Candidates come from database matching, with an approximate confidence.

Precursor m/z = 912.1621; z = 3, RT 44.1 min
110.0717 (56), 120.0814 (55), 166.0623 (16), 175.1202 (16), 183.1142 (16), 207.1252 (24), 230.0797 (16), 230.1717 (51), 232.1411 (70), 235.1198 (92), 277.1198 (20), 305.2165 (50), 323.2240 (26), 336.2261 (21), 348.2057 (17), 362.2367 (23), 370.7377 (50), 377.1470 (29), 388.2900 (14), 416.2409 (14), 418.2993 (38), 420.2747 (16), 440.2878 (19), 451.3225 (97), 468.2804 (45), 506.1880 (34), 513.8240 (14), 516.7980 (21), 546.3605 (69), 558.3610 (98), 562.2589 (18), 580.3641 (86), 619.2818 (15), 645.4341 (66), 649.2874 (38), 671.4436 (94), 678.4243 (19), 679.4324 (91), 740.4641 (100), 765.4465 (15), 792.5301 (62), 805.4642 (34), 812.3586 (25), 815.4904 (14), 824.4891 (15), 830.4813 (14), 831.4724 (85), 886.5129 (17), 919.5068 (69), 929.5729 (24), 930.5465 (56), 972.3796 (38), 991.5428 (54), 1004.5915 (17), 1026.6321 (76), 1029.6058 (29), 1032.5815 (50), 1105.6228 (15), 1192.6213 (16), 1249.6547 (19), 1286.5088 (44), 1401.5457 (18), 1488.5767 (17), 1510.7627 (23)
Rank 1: (+304.21)-LQVC(+57.02)NLC(+57.02)GFNPTPHLVEK(+304.21) [99%]
Modified residues: a TMTpro tag on the N-terminus, carbamidomethylation on C4, carbamidomethylation on C7 and a TMTpro tag on K18
Formula: C109[13C]14H198N28[15N]4O33S2
Monoisotopic mass: 2733.4592 Da
Precursor error: +1.9 ppm
Share of listed intensity explained: 41%
Backbone bonds with an ion: 15 of 17
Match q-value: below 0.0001
Source protein: Protein bassoon (Bsn, O88737)
Species: Mus musculus
Peak labels: y1 (451.3225) | y2 (580.3641) | y3 (679.4324) | y4 (792.5301) | y5 (929.5729) | y6 (1026.6321) | y6²⁺ (513.8240) | b1 (418.2993) | b2 (546.3605) | b3 (645.4341) | b4 (805.4642) | b5 (919.5068) | b6 (1032.5815) | b7 (1192.6213) | b8 (1249.6547) | b10 (1510.7627) | a6 (1004.5915) | internal-PHL (348.2057) | immonium H (110.0717) | immonium F (120.0814) | whole tag (305.2165)

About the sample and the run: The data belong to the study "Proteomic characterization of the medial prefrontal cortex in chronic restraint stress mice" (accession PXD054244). Organism(s): Mus musculus. Conditions of this sample: material: medial prefrontal cortex. Cleavage enzyme: trypsin. Data acquired on Orbitrap Fusion Lumos.